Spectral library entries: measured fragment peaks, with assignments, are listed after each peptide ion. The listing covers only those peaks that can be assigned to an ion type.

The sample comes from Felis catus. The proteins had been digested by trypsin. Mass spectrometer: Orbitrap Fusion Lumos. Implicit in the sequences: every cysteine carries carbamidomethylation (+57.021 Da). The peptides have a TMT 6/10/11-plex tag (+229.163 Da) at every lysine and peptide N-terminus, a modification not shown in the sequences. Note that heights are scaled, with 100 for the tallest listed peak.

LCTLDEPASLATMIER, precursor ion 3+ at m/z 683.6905
175.119|29% <y1>
230.170|100% <cleaved tag>
343.254|30% <b1>
604.333|29% <b3>
649.334|35% <y5>
717.412|23% <b4>
720.370|52% <y6>
832.442|86% <b5>
920.485|48% <y8>
933.487|20% <a6>
961.484|90% <b6>
991.522|27% <y9>
1088.578|27% <y10>
1198.595|19% <b9-H2O>
Assignment confidence: very high, 99%

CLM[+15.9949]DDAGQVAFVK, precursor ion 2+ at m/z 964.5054
230.169|42% <cleaved tag>
362.205|9% <a1>
376.275|32% <y1>
390.199|19% <b1>
475.343|9% <y2>
503.286|12% <b2>
693.448|16% <y4>
816.374|24% <b5-CH4SO>
932.500|100% <prec-CH4SO^2+>
1048.624|10% <y8>
1072.493|9% <b8-CH4SO>
Assignment confidence: very high, 99%

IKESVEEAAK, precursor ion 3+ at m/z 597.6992
230.169|100% <cleaved tag>
376.274|58% <y1>
415.279|29% <b3^2+>
447.311|31% <y2>
458.795|17% <b4^2+>
508.328|16% <b5^2+>
518.348|27% <y3>
572.851|35% <b6^2+>
591.693|26% <prec-H2O^3+>
637.370|43% <b7^2+>
672.891|34% <b8^2+>
708.406|28% <b9^2+>
776.428|15% <y5>
Assignment confidence: very high, 99%

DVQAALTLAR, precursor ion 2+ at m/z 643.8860
158.091|16% <y1-NH3>
175.118|74% <y1>
229.128|23% <y2-NH3>
230.169|74% <cleaved tag>
342.212|14% <y3-NH3>
345.195|89% <b1>
416.268|17% <a2>
444.263|26% <b2>
460.285|14% <y4>
572.321|47% <b3>
634.877|31% <prec-H2O^2+>
635.364|21% <prec-NH3^2+>
714.394|85% <b5>
715.442|27% <y7>
827.477|54% <b6>
843.498|44% <y8>
910.513|25% <b7-H2O>
928.523|41% <b7>
942.565|100% <y9>
1112.637|26% <b9>
Assignment confidence: very high, 99%